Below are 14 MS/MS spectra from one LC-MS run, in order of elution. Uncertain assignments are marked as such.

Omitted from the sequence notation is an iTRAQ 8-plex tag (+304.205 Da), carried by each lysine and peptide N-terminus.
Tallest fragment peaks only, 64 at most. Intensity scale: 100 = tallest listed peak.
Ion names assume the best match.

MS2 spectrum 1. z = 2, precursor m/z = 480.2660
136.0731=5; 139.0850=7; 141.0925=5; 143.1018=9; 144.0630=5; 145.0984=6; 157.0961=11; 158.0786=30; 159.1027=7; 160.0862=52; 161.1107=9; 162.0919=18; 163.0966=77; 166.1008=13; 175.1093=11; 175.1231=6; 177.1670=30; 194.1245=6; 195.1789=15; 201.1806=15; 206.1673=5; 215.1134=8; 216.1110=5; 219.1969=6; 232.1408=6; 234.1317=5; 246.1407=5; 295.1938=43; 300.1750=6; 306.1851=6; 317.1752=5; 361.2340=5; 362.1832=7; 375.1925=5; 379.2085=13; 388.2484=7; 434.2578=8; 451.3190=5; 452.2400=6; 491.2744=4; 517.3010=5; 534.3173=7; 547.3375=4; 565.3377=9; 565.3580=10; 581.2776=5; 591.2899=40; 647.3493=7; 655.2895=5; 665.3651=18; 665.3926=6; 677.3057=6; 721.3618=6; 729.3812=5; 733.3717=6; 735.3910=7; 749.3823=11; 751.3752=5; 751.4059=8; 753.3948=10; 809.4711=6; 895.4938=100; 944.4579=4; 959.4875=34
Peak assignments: none
Putative peptide: unidentified
Precursor neutral mass: 958.517 Da

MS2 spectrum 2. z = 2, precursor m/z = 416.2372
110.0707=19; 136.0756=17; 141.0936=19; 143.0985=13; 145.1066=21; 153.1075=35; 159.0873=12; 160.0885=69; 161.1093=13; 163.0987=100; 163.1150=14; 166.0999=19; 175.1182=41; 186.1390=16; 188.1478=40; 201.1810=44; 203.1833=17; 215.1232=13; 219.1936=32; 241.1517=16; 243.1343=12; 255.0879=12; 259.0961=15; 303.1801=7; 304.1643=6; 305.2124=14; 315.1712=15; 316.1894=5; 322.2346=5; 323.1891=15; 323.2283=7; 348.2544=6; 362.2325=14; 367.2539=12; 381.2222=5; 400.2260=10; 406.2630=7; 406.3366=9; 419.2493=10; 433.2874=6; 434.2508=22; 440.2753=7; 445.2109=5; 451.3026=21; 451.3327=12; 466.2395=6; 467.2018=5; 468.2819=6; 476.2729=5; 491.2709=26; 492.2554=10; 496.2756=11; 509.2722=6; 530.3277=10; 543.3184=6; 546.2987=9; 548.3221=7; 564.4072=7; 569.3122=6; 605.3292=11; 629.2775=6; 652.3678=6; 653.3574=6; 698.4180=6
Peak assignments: none
Putative peptide: unknown
Precursor neutral mass: 830.460 Da

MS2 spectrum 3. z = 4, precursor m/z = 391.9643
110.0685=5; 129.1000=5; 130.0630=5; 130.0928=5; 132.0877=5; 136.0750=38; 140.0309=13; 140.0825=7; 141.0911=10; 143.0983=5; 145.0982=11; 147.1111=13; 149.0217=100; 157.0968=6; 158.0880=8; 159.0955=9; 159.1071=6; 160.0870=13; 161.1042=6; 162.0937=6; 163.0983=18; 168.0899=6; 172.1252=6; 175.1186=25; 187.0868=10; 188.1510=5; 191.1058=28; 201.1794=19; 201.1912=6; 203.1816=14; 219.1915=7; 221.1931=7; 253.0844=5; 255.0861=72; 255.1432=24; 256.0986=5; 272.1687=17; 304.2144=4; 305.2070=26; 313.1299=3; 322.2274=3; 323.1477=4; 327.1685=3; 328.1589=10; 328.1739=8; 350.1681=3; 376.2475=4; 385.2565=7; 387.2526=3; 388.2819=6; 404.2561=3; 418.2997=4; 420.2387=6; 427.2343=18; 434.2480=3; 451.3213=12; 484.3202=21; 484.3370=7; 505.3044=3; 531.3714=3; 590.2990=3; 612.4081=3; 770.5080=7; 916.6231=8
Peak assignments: none
Putative peptide: no reliable match
Precursor neutral mass: 1563.828 Da

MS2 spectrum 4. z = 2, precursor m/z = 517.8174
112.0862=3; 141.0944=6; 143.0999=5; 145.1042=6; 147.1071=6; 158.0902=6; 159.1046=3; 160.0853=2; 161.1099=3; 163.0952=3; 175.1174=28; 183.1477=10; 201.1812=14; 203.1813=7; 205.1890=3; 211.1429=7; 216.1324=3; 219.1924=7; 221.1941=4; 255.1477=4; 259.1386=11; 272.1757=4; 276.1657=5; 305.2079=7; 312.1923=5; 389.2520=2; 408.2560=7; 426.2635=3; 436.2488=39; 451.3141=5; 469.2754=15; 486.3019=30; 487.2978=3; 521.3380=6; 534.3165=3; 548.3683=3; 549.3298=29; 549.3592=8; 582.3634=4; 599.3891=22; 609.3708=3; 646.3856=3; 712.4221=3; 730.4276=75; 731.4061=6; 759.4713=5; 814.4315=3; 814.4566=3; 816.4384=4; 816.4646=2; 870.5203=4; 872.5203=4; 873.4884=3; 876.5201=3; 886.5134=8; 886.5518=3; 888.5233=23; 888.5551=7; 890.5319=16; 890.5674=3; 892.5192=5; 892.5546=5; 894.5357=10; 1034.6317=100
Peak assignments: none
Putative peptide: no reliable match
Precursor neutral mass: 1033.620 Da

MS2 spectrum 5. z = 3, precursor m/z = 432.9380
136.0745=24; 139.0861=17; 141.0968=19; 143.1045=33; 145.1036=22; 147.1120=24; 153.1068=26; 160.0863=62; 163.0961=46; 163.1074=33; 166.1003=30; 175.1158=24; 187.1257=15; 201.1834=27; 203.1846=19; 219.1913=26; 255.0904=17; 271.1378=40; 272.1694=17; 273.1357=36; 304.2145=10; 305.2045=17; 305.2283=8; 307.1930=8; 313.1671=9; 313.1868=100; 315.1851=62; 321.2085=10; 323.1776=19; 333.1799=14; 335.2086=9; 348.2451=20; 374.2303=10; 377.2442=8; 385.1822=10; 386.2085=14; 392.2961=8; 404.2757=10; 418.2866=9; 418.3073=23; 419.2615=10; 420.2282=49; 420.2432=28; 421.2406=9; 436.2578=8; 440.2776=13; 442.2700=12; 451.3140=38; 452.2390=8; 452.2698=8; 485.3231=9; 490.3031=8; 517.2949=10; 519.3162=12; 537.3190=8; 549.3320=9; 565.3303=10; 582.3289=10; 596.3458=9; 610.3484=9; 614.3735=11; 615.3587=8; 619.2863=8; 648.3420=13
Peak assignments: none
Putative peptide: not identified
Precursor neutral mass: 1295.792 Da

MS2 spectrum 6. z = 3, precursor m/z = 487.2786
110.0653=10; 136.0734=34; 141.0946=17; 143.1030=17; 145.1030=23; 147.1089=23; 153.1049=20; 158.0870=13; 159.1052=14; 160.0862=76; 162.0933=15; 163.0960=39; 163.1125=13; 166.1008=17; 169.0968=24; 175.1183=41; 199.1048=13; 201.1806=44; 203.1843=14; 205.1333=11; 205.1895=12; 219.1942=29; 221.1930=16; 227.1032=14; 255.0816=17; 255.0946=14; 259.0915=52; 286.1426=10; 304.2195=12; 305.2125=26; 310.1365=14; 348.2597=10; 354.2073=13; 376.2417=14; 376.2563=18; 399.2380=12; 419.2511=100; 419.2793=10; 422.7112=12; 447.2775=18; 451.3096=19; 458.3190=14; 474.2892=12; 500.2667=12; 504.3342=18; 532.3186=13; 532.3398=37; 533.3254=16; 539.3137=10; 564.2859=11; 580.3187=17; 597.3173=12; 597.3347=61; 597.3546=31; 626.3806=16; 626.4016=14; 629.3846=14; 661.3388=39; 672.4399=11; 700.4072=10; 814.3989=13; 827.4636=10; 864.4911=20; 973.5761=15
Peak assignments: none
Putative peptide: none found
Precursor neutral mass: 1458.814 Da

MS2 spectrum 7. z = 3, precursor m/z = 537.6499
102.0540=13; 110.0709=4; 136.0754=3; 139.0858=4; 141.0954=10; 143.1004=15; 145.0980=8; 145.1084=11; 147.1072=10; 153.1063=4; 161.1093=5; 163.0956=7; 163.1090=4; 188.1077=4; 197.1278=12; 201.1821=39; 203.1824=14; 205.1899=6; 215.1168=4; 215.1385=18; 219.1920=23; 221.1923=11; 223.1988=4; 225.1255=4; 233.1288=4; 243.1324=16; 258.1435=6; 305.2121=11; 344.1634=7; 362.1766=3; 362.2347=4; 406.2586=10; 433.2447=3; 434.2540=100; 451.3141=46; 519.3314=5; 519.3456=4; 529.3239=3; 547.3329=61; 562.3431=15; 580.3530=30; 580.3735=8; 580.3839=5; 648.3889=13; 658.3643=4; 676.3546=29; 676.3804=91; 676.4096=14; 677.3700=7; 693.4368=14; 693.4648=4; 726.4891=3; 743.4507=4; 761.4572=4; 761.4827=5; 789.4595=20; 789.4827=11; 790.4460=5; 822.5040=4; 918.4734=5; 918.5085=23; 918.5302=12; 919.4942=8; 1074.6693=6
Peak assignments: 451.3141 y1+ +K; 580.3530 y2+ +E; 693.4368 y3+ +I; 434.2540 b1+ +E; 547.3329 b2+ +I; 676.3804 b3+ +E; 789.4595 b4+ +L; 918.5085 b5+ +E; 562.3431 y2-H2O+; 676.4096 y3-NH3+; 918.5302 y5-NH3+; 529.3239 b2-H2O+; 658.3643 b3-H2O+; 406.2586 a1+; 519.3456 a2+; 648.3889 a3+; 215.1385 internal-IE-CO; 243.1324 internal-IE; 102.0540 immonium E; 305.2121 tag ion
Putative peptide: EIELEIEK
Assignment confidence: 0.98
Theoretical neutral mass: 1609.9388 Da
Share of listed intensity explained: 60%
Bonds covered: 7 of 7
Precursor neutral mass: 1609.928 Da

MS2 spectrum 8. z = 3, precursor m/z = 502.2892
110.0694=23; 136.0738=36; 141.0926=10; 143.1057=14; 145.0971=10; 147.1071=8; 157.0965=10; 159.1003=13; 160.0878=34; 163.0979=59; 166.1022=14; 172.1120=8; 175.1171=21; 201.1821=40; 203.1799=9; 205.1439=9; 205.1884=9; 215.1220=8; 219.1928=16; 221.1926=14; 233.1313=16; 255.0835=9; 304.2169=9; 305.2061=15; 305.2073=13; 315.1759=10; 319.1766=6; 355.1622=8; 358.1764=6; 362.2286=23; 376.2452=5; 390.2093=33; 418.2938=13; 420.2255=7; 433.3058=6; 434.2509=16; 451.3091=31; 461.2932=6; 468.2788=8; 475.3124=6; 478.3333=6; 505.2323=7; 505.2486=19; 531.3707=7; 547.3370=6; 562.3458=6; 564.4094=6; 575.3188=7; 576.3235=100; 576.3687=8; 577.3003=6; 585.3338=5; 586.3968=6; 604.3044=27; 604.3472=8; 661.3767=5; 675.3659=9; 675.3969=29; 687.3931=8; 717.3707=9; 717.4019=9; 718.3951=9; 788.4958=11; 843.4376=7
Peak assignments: 175.1171 y1+ +R; 390.2093 y4+ +SAG; 505.2323 y5+ +D; 604.3044 y6+ +V; 717.4019 y7+ +I; 362.2286 b1+ +G; 576.3235 b3+ +VD; 675.3969 b4+ +V; 788.4958 b5+ +I; 433.3058 a2+
Putative peptide: GVDVIIVDSAGR
Assignment confidence: 0.95
Theoretical neutral mass: 1503.8564 Da
Share of listed intensity explained: 29%
Bonds covered: 8 of 11
Precursor neutral mass: 1503.846 Da

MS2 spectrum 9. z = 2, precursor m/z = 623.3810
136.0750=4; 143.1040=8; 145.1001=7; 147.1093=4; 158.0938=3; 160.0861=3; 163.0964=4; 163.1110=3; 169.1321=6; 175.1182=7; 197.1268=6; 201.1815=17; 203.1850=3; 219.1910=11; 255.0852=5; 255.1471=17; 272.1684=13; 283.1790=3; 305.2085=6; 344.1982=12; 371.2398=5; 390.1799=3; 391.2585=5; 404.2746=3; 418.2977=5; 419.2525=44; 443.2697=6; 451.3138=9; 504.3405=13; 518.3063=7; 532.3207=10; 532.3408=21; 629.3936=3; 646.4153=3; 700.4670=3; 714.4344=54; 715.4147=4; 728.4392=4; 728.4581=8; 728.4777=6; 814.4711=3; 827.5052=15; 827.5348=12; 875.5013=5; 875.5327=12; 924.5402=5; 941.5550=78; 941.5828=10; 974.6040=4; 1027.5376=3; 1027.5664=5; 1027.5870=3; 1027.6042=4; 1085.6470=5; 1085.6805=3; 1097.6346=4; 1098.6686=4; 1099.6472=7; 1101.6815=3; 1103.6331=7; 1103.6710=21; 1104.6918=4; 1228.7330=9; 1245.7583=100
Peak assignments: none
Putative peptide: unknown
Precursor neutral mass: 1244.747 Da

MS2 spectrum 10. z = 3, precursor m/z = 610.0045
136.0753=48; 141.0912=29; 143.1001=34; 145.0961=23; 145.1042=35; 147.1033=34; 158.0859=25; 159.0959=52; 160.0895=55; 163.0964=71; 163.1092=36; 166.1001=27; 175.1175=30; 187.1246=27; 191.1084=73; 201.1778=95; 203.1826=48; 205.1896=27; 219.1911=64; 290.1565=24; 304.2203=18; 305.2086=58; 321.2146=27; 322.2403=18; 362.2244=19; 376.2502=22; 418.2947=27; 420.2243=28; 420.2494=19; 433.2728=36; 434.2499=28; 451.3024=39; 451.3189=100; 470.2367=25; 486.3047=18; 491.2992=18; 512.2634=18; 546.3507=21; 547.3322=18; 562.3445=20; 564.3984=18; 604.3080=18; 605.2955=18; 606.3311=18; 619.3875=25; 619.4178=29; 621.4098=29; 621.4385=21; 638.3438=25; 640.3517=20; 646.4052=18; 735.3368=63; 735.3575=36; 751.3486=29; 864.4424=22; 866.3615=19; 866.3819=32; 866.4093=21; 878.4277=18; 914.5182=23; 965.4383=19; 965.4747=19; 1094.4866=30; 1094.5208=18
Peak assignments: 451.3189 y1+ +K; 564.3984 y2+ +I; 621.4098 y3+ +G; 547.3322 y7++; 735.3368 b4+; 866.3819 b5+ +M; 965.4383 b6+ +V; 1094.4866 b7+ +E; 305.2086 tag ion
Putative peptide: DADEMVELGIK
Assignment confidence: 0.60
Precursor neutral mass: 1826.992 Da

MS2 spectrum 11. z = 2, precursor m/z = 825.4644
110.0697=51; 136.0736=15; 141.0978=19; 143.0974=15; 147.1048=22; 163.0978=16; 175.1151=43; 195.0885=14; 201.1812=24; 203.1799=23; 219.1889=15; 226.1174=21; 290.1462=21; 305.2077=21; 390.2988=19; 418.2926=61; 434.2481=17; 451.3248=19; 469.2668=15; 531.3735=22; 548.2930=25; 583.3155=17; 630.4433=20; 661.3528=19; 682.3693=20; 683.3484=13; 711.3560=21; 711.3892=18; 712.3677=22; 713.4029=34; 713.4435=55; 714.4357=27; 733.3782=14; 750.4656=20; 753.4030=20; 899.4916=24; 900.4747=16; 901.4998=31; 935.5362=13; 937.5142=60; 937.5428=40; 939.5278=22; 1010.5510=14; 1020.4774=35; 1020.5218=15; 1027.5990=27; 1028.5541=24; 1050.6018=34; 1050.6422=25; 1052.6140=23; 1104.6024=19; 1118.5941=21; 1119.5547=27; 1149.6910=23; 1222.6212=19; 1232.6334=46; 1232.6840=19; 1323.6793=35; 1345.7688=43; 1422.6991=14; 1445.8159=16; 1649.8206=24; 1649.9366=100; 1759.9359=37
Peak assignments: 175.1151 y1+ +R; 290.1462 y2+ +D; 1020.4774 y10+; 1119.5547 y11+ +V; 1232.6334 y12+ +I; 418.2926 b1+ +I; 531.3735 b2+ +I; 630.4433 b3+ +V; 390.2988 a1+; 305.2077 tag ion
Putative peptide: IIVSTVTGGLDDR
Assignment confidence: 0.45
Precursor neutral mass: 1648.914 Da
Probably mixed in: ENYLLIVTGHQGEPGAVLTR, charge 3, m/z 824.45; its peaks: 548.2930 b2+; 711.3560 b3+; 899.4916 y9+; 937.5142 b5+; 1050.6018 b6+

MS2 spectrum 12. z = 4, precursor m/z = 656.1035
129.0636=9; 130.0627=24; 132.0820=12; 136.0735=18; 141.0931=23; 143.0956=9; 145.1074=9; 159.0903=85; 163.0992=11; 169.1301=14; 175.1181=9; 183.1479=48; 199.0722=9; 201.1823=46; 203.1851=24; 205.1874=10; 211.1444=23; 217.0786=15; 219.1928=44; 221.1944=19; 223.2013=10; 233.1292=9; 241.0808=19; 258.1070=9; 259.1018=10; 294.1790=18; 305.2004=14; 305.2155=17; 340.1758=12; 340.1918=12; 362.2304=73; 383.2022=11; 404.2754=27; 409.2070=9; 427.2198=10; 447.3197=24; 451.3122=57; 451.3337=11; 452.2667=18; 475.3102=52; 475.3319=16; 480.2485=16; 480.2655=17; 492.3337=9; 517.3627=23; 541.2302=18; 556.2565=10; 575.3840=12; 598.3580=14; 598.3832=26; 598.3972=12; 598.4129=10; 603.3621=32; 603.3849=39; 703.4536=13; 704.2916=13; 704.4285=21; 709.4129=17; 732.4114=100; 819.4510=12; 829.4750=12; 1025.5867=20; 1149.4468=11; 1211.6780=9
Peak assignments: none
Putative peptide: not identified
Precursor neutral mass: 2620.385 Da

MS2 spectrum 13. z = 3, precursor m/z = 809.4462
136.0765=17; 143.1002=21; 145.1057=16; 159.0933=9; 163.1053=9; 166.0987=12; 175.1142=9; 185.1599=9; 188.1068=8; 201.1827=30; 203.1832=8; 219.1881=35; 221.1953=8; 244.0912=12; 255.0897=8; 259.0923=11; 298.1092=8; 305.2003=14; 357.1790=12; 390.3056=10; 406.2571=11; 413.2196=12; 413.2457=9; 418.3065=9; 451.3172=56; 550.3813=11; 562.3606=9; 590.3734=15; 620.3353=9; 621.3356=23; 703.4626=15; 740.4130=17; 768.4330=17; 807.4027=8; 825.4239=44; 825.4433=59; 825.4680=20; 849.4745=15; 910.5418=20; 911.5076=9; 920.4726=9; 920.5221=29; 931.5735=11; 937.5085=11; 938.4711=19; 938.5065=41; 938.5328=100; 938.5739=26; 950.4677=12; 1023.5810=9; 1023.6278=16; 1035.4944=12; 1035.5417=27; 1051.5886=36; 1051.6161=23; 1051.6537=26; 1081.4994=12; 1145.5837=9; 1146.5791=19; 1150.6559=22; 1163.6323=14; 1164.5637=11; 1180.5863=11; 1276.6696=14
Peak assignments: none
Putative peptide: unassigned
Precursor neutral mass: 2425.317 Da

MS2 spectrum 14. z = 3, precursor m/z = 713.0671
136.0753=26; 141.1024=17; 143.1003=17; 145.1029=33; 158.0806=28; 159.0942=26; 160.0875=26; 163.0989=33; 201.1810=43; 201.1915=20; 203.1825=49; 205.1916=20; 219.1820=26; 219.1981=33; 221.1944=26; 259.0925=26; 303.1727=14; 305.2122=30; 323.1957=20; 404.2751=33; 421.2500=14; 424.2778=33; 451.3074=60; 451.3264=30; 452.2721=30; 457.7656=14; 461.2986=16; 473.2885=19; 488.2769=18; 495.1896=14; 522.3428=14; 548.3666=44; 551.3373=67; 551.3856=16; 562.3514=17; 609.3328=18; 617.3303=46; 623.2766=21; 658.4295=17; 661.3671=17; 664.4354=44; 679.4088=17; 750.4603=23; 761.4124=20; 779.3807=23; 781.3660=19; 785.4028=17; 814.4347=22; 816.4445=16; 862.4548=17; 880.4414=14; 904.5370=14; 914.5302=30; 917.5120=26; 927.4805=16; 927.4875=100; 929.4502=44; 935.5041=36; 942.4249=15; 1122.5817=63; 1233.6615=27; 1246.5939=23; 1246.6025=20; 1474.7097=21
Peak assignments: none
Putative peptide: unidentified
Precursor neutral mass: 2136.179 Da

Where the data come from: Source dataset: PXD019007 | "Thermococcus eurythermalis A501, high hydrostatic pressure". Organism of origin: Thermococcus eurythermalis. Quantitative proteomics of the hyperthermophilic, piezophilic archaeon Thermococcus eurythermalis A501 under extreme stresses, here high hydrostatic pressure. Cells grown at 40 MPa (at 85°C and 95°C) were compared with the optimal condition (85°C, pH 7, 2.3% NaCl, 10 MPa), using quadruplicate cultures and 8-plex iTRAQ labelling. Conditions of this sample: strain: A501; material: cells; medium: Thermococcales rich medium; genome: CP008887-CP008888. Protease used: trypsin. Instrument used: TripleTOF 5600.